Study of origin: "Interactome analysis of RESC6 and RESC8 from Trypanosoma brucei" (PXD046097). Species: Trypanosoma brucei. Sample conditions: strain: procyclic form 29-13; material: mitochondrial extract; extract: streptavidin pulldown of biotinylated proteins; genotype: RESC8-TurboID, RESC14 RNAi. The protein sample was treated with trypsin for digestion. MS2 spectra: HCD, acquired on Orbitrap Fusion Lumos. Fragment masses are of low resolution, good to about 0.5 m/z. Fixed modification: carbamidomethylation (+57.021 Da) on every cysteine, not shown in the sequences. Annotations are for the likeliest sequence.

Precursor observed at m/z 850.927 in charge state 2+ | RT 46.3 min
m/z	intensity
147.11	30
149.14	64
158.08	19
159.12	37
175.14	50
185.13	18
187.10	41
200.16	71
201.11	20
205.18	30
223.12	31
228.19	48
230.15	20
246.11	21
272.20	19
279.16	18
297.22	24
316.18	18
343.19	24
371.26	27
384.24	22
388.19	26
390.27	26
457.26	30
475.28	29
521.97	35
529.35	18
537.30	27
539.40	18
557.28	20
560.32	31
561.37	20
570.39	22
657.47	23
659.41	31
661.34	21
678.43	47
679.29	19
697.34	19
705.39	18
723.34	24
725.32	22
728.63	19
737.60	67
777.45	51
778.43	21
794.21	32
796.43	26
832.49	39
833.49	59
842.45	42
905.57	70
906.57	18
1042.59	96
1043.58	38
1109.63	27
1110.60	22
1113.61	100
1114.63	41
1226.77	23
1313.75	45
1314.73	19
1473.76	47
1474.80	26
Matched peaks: 175.14 (y1) | 678.43 (y6) | 777.45 (y7) | 905.57 (y8) | 1042.59 (y9) | 521.97 (y9^2) | 1113.61 (y10) | 557.28 (y10^2) | 1226.77 (y11) | 1313.75 (y12) | 657.47 (y12^2) | 1473.76 (y13) | 737.60 (y13^2) | 794.21 (y14^2) | 228.19 (b2) | 388.19 (b3) | 475.28 (b4) | 659.41 (b6) | 796.43 (b7) | 1110.60 (b10) | 158.08 (y1-NH3) | 661.34 (y6-NH3) | 728.63 (y13-H2O^2) | 371.26 (b3-NH3) | 457.26 (b4-H2O) | 570.39 (b5-H2O) | 200.16 (a2) | 560.32 (a5) | 679.29 (y6 13C) | 906.57 (y8 13C) | 1043.58 (y9 13C) | 1114.63 (y10 13C) | 1314.73 (y12 13C) | 1474.80 (y13 13C)
Peptide call: NICSIAHQVSSTVER
Chance of being right: 99%
Chemical formula: C69H117N23O25S | Calculated mass: 1699.8312 Da | Explained intensity: 61% | Backbone bonds with an ion: 11 of 14 | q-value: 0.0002 | From protein: GRAM domain-containing protein (Tb09.160.5200, Q38EN1) | Taxon: Trypanosoma brucei | Observed mass: 1699.839 Da | Stretches of unproven order: S11-E14